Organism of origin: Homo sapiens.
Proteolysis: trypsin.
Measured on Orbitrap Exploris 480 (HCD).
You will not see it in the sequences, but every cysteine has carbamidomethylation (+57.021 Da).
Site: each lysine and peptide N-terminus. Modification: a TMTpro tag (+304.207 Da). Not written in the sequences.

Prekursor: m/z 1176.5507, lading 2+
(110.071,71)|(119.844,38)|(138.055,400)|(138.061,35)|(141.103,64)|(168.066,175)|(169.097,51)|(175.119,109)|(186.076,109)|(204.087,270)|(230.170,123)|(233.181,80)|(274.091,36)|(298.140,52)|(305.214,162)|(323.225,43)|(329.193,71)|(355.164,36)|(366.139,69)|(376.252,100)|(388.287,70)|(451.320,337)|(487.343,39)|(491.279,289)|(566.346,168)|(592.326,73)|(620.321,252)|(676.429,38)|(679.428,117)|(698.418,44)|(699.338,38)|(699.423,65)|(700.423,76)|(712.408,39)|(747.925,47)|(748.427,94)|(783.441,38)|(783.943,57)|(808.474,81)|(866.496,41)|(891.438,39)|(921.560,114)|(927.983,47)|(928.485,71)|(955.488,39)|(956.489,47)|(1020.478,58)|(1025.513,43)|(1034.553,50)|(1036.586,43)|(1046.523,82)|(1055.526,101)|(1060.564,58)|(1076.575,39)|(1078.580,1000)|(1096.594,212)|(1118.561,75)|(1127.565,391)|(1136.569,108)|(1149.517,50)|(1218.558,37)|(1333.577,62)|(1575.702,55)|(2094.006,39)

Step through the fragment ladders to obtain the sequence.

Precursor m/z = 1176.5507, charge = 2+, neutral mass = 2351.087 Da.

Stepping through the y ions from the C-terminus, beginning from water plus a proton (19.018):
y1 451.320: +432.302 = K(+304.21)
y2 566.346: +115.026 = D
y3 679.428: +113.082 = L/I
y4 808.474: +129.046 = E
y5 921.560: +113.086 = L/I
y6 1036.586: +115.026 = D
Last y ion to whole peptide (MH+): 1315.51 = a gap, left open

b series | from N-terminus | start H+ (1.007):
b1 376.252: +375.245 = A with the terminal +304.21
b2 491.279: +115.027 = D
b3 620.321: +129.042 = E
b 891.438: +271.117 = a gap that may be D + R (this step gives no order)
b 1020.478: +129.040 = E
b 1149.517: +129.039 = E

Given the precursor mass, the b ion at 1149.517 and the y ion at 1036.586 break bonds that are 167.00 apart: S(+79.97)

Putting the steps together: ADE(271.117 Da)EES[+79.9663]DLELDK. This is not a full sequence. Leu and Ile weigh the same, so both are written L.

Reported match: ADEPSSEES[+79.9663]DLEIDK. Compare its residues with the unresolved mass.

The gap of 271.117 is PSS, calculated 271.117.
Its calculated mass is 2351.091 Da, and the precursor gives 2351.087.

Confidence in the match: confident
Assigned peaks: 1127.57 is p-H3PO4(2+), 451.32 is y1, 491.28 is b2, 620.32 is b3, 566.35 is y2, 305.21 is tag ion, 679.43 is y3, 921.56 is y5, 376.25 is b1, 808.47 is y4, 592.33 is a3, 1333.58 is b10-H3PO4, 1020.48 is b7, 1575.70 is b12-H3PO4, 1149.52 is b8, 1036.59 is y6, 891.44 is b6